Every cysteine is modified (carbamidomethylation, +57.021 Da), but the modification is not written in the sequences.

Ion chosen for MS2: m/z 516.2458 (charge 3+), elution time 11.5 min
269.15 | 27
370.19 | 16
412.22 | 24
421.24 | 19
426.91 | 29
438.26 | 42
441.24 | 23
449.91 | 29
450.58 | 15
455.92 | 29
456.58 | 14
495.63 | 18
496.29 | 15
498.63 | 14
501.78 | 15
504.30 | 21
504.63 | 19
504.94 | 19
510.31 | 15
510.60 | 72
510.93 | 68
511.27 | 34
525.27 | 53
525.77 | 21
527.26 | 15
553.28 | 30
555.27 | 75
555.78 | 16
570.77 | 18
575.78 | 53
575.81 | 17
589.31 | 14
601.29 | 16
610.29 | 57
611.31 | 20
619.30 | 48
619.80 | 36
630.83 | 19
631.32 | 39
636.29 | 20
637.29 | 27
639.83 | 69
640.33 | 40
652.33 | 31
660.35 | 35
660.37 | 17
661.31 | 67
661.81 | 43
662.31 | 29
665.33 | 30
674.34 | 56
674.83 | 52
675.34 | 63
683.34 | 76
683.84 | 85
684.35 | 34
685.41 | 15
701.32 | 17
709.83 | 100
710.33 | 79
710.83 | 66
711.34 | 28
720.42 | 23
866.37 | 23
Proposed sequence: KPPDDKMVHETSY, probability 99%
Molecular formula: C67H103N17O23S | Precursor mass error: +1.4 ppm | Intensity explained: 29% | Bonds covered: 9 of 12 | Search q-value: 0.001 | Protein: Microtubule-associated protein 6 (MAP6, Q96JE9) | Protein positions: 324-336 | Residues the ladder does not order: P3-D4, M7-V8, H9-E10
Identified fragments: 709.83 -> y12++; 683.34 -> b12++; 555.27 -> y9++; 510.60 -> precursor-H2O+++; 639.83 -> b11++; 661.31 -> y11++; 438.26 -> b4+; 553.28 -> b5+; 269.15 -> y2+; 866.37 -> y7+; 636.29 -> y5+; 370.19 -> y3+; 589.31 -> b10++; 456.58 -> b8++

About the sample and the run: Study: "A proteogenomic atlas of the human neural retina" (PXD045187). Organism: Homo sapiens. The proteins had been digested by chymotrypsin. Data acquired on timsTOF Pro 2. The fragment scans are low resolution (about ±0.5 m/z).